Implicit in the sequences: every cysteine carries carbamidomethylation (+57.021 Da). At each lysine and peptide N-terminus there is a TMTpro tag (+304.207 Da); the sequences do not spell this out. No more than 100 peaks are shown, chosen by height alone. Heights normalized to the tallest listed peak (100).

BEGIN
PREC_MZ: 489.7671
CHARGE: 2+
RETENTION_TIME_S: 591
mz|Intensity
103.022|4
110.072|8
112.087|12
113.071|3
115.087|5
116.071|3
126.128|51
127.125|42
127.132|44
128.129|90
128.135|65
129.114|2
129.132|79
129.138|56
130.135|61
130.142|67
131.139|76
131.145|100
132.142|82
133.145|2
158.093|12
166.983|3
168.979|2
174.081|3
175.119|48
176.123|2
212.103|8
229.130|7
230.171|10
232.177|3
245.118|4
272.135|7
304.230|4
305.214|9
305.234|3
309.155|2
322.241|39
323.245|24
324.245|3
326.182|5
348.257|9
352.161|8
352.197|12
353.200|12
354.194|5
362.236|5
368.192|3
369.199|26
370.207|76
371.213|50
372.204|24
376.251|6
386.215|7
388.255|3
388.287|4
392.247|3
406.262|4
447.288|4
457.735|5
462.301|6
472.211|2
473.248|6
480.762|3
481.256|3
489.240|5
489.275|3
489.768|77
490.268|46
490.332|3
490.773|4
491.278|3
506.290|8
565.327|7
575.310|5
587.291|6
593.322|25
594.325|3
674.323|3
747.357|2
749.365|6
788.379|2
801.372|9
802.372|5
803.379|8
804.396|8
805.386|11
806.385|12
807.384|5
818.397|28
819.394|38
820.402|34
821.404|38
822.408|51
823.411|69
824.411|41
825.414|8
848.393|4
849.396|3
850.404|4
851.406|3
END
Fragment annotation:
112.087: imm R-NH3
126.128: tag reporter
127.125: tag reporter
127.132: tag reporter
128.129: tag reporter
128.135: tag reporter
129.114: imm R
129.132: tag reporter
129.138: tag reporter
130.135: tag reporter
130.142: tag reporter
131.139: tag reporter
131.145: tag reporter
132.142: tag reporter
133.145: tag reporter
158.093: y1-NH3
175.119: y1
176.123: y1 13C
272.135: y2-NH3
305.214: intact tag
386.215: y3
392.247: b1
473.248: y4
480.762: prec-H2O 2+
481.256: prec-NH3 2+
489.768: prec 2+
490.268: prec 2+ 13C
490.773: prec 2+ 13C2
491.278: prec 2+ 13C3
506.290: b3
565.327: a4
575.310: b4-H2O
587.291: y6
593.322: b4
594.325: b4 13C
Likeliest peptide: SGGSPNR
ID confidence: almost certain, 98%
Modified residues: only the fixed ones
Molecular formula: C33[13C]7H68N12[15N]2O14
Share of listed intensity explained: 58%
Backbone bonds with an ion: 4 of 6
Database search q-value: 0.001
Measured neutral mass: 977.520 Da
Residues whose order the peaks leave open: P5-N6

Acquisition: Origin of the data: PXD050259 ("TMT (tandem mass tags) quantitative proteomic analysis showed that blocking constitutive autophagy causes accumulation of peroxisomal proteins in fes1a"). Sample from Arabidopsis thaliana. Sample details: material: seedlings; medium: MS solid medium. The enzyme used for digestion was trypsin. Fragmentation: HCD; instrument: Q Exactive HF.